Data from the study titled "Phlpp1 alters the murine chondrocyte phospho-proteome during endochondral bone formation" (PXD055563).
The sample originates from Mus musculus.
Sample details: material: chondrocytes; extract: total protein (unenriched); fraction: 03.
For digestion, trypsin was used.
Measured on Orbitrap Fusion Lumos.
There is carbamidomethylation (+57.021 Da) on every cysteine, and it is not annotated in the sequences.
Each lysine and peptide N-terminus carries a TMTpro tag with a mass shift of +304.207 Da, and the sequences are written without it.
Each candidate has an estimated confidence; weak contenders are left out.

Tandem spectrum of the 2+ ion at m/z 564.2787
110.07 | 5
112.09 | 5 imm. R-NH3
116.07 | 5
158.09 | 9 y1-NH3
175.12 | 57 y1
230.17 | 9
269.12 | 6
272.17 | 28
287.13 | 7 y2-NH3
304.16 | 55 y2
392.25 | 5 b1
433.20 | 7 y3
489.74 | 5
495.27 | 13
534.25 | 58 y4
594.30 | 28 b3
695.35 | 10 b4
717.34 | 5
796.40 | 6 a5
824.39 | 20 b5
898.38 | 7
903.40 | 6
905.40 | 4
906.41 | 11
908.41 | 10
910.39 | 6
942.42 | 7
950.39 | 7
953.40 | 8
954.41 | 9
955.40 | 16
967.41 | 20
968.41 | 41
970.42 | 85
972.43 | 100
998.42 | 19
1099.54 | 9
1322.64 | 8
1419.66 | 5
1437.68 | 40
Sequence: SSDTEER, 99%
Mods: only the fixed ones | Backbone bonds with an ion: 5 of 6 | Protein: NEDD4-binding protein 1 (N4bp1, Q6A037) | Location: 286-292 | Taxon: Mus musculus | Stretches of unproven order: S2-D3